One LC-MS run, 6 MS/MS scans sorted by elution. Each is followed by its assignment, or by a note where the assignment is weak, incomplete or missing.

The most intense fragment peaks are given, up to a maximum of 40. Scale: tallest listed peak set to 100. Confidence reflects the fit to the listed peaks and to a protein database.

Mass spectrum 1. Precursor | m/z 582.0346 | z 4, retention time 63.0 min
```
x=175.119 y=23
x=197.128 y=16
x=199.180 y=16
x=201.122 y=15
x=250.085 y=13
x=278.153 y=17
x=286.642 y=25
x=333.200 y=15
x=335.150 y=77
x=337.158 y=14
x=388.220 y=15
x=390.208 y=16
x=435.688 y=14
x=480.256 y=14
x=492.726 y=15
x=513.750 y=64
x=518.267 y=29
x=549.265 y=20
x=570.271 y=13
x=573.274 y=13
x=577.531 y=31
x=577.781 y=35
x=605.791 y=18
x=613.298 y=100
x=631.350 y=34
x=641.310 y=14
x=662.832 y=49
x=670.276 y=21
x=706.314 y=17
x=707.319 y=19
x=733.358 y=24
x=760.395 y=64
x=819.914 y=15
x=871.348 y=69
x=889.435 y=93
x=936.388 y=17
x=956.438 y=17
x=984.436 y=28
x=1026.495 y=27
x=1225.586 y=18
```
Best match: QSAERN[Deamidated]SNLVGAAHEELQQSR
Conf.: 0.60
Runners-up: QSAER[Deamidated]NSNLVGAAHEELQQSR (confidence 0.35)
From protein: Prelamin-A/C (Lmna, P48678)
Protein positions: 276-296
Precursor neutral mass: 2324.109 Da
Peak assignments, taking the likeliest candidate:
175.119	y1
286.642	b5++
335.150	b6-H2O++
337.158	internal-GAAH
390.208	y3
435.688	b8-H2O++
492.726	b9-NH3++
513.750	y8++
518.267	y4
549.265	y9++
570.271	b11-H2O++
577.531	parent-H2O++++
577.781	parent-NH3++++
605.791	b12-H2O++
613.298	y11++
631.350	y5
641.310	b13-H2O++
662.832	y12++
670.276	b6-NH3
760.395	y6
819.914	y15++
871.348	b8-NH3
889.435	y7
984.436	b9-NH3
1026.495	y8
1225.586	y11

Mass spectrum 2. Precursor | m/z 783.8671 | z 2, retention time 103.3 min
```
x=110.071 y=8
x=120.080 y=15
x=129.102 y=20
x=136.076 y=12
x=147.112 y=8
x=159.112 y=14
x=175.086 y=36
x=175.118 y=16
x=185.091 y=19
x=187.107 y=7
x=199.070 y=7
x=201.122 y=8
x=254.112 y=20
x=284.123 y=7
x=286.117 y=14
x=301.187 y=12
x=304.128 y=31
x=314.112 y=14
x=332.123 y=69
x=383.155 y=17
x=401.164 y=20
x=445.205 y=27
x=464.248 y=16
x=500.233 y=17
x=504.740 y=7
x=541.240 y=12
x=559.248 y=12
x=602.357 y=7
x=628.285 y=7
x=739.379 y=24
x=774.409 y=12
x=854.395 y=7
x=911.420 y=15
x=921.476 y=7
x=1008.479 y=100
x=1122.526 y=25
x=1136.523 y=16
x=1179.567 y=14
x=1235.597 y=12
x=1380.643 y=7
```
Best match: W[Oxidation]ELNPGDGAFYGPK
Conf.: 0.60
Precursor neutral mass: 1565.720 Da
Peak assignments:
120.080	F immonium
129.102	y1-H2O
136.076	Y immonium
147.112	y1
175.086	a1
301.187	y3
304.128	a2
314.112	b2-H2O
332.123	b2
445.205	b3
464.248	y4
504.740	y10++
541.240	b4-H2O
559.248	b4
739.379	y7
854.395	y8
911.420	y9
1008.479	y10
1122.526	y11
1235.597	y12

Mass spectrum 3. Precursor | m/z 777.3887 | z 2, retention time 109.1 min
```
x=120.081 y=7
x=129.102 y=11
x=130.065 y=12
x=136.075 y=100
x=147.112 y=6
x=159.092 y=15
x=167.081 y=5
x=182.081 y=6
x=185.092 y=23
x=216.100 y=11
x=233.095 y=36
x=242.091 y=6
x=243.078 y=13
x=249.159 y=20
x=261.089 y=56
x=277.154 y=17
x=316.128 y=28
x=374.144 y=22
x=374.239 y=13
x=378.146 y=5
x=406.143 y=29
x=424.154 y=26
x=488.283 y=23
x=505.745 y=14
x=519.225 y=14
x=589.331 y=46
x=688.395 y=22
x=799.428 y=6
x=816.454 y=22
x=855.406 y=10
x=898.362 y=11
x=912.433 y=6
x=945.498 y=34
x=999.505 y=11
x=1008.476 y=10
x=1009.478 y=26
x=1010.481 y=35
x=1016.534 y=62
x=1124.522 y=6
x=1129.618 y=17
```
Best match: EMYLAEQVTNNLK picked at isotope +1
Conf.: 0.99
Calculated mass: 1551.7603 Da
Explained intensity: 69%
From protein: Bromodomain-containing protein 7 (Brd7, O88665)
Protein positions: 582-594
Precursor neutral mass: 1552.763 Da (M+1 peak)
Peak assignments:
129.102	y1-H2O
136.075	Y immonium
147.112	y1
233.095	a2
243.078	b2-H2O
249.159	internal-YL-CO
261.089	b2
277.154	internal-YL
374.239	y3
406.143	b3-H2O
424.154	b3
488.283	y4
519.225	b4-H2O
589.331	y5
688.395	y6
799.428	y7-NH3
816.454	y7
945.498	y8
999.505	y9-NH3
1016.534	y9
1129.618	y10

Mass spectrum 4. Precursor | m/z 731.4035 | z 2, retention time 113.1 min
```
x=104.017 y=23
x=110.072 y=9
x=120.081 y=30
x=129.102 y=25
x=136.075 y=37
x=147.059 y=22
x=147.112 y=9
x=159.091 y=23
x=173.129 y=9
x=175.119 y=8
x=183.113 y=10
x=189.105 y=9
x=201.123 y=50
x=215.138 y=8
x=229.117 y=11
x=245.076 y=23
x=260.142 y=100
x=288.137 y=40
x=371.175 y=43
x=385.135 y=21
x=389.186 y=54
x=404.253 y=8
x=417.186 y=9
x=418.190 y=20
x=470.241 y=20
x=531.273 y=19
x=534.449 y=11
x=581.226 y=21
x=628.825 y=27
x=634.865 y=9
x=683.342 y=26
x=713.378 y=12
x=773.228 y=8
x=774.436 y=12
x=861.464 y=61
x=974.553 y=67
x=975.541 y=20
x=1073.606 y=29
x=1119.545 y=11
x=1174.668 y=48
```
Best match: C[Propionamide]LTVLSLQESGLK
Conf.: 0.70
Precursor neutral mass: 1460.792 Da
Peak assignments:
129.102	y1-H2O
147.059	a1
147.112	y1
173.129	internal-TV-CO
183.113	internal-TV-H2O
201.123	internal-TV
215.138	internal-LT
260.142	a2
288.137	b2
371.175	b3-H2O
389.186	b3
404.253	y4
470.241	b4-H2O
774.436	y7
861.464	y8
974.553	y9
1073.606	y10
1174.668	y11

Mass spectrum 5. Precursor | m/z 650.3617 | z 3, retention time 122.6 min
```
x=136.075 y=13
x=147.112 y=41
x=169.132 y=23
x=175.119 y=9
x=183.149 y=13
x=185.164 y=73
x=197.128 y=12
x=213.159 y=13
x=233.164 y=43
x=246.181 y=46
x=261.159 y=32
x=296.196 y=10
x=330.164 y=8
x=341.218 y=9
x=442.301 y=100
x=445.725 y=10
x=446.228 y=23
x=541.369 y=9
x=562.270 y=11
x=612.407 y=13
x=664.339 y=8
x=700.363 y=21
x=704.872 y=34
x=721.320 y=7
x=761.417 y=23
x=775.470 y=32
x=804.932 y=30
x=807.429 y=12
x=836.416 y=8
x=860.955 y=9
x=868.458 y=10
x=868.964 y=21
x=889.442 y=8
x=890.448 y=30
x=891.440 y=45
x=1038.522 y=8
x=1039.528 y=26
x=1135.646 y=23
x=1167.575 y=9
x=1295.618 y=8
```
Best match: VLQSLGSEPIQYAVPVVK, carrying a sodium ion in place of a proton (+21.982 Da) at an undetermined site
Conf.: 0.90
From protein: Unconventional myosin-Ic (Myo1c, Q9WTI7)
Protein positions: 910-927
Precursor neutral mass: 1948.063 Da
Peak assignments:
136.075	Y immonium
147.112	y1
169.132	internal-VP-CO
185.164	a2
197.128	internal-VP
213.159	b2
246.181	y2
296.196	internal-VPV
341.218	b3
442.301	y4
541.369	y5
612.407	y6
704.872	y13++
761.417	y14++
775.470	y7
804.932	y15++
836.416	b8
868.964	y16++

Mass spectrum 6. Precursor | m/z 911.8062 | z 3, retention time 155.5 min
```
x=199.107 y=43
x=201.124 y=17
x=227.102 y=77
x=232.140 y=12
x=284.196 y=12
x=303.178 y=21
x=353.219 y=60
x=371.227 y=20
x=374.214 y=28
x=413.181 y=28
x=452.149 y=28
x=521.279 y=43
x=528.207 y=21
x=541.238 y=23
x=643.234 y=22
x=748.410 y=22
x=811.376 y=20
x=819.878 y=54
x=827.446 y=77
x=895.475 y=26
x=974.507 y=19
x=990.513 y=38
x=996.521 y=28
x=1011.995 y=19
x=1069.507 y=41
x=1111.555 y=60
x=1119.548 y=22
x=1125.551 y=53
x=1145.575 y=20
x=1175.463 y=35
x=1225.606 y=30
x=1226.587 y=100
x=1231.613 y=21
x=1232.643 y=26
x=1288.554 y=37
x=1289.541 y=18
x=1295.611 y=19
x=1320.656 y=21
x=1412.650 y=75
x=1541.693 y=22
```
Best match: GIISILDEEC[Carbamidomethyl]LR[Methyl]PGEATDLTFLEK
Conf.: 0.10
Runners-up: GIISILD[Methyl]EEC[Carbamidomethyl]LRPGEATDLTFLEK (confidence 0.10); GIISILDE[Methyl]EC[Carbamidomethyl]LRPGEATDLTFLEK (confidence 0.05); GIISILDEE[Methyl]C[Carbamidomethyl]LRPGEATDLTFLEK (confidence 0.05)
Precursor neutral mass: 2732.397 Da
Peak assignments, taking the likeliest candidate:
284.196	b3
353.219	b4-H2O
371.227	b4
1125.551	y19++
1225.606	y21++
1320.656	y12

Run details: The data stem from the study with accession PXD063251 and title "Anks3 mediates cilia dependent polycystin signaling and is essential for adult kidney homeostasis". This one is from Mus musculus. Anti-Anks3 immunoprecipitation with Protein G magnetic beads; SDS-PAGE, 75 kDa band excised, in-gel reduction, alkylation and trypsin digestion; nanoACQUITY C18 nanoLC, Orbitrap HCD MS/MS, label-free quantitation, triplicate injections. Conditions of this sample: strain: Pkd1 flox/flox; Pax8rtTA; TetOCre; material: primary kidney cell culture; extract: anti-Anks3 immunoprecipitate, 75 kDa gel band. Protein digestion was performed with trypsin. The mass spectrometer used for acquisition was Q Exactive Plus.